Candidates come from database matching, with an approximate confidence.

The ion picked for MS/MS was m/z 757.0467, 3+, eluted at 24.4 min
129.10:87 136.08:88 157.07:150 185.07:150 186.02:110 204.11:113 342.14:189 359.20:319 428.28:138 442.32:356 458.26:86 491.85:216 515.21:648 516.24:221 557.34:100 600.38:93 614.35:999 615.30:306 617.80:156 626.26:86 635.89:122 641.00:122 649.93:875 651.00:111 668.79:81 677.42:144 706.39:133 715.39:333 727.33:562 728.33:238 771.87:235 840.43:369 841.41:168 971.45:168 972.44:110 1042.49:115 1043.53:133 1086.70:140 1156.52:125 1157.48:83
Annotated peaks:
y3: 359.20
y4: 458.26
y5: 515.21
y7: 727.33
y8: 840.43
y9: 971.45
y10: 1042.49
y11: 1156.52
y20++: 1086.70
b2: 185.07
b8++: 442.32
b9++: 491.85
b10++: 557.34
b12++: 649.93
b13++: 715.39
b14++: 771.87
y3-NH3: 342.14
b13-H2O++: 706.39
y1-H2O or a2: 157.07
y6 or b11++: 614.35
y5 isotope: 516.24
y7 isotope: 728.33
y8 isotope: 841.41
y9 isotope: 972.44
y11 isotope: 1157.48
Peptide matches: {"PSTQNM(+15.99)AHVMNAMLIVGVPSR": 0.95}
Modifications: oxidation on M6
Chemical formula: C95H161N29O29S3
Mass error: +0.2 ppm
Bond coverage: 12 of 20
Measured neutral mass: 2268.118 Da
Residues the ladder does not order: T3-H8, I15-V16, P19-R21

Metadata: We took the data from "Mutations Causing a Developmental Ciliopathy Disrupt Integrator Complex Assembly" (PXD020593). The study covers Drosophila melanogaster and Homo sapiens. Experimental condition: strain: S2. Digestion enzyme: trypsin. Measurements were performed with Orbitrap Fusion as the instrument. Fragment masses are of low resolution, good to about 0.5 m/z.